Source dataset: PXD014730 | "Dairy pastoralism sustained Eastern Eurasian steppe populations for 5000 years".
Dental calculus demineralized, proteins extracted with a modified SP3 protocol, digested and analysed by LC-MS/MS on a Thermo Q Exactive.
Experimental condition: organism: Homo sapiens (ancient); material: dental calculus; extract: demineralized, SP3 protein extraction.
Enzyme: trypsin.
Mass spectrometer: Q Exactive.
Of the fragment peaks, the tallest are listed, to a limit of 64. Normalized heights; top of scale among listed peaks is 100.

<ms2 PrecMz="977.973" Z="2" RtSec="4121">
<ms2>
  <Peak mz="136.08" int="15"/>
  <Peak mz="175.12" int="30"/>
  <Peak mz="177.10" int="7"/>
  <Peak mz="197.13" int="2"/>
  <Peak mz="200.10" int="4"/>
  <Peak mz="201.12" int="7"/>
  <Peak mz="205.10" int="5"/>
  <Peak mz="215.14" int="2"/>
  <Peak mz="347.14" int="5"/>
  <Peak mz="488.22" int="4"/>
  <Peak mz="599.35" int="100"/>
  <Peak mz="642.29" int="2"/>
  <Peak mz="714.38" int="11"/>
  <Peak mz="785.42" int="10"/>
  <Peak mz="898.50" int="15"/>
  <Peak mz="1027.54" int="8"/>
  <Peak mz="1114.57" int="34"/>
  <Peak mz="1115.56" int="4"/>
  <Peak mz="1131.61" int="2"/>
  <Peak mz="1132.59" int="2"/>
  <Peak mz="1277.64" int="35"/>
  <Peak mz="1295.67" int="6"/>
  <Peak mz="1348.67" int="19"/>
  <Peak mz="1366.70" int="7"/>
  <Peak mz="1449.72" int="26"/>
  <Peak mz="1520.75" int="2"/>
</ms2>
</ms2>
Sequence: GFETATAYSELADPVVQ[Deamidated]R
Probability correct: 95%
PTMs: deamidation on Q17
Molecular formula: C86H131N21O31
Calculated mass: 1953.9320 Da
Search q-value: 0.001
Observed mass: 1953.931 Da
Annotation: 136.08 = Y immonium, 175.12 = y1, 177.10 = a2, 197.13 = int PV, 205.10 = b2, 488.22 = b5-H2O, 599.35 = y5, 714.38 = y6, 785.42 = y7, 898.50 = y8, 1027.54 = y9, 1114.57 = y10, 1277.64 = y11, 1348.67 = y12, 1449.72 = y13, 1520.75 = y14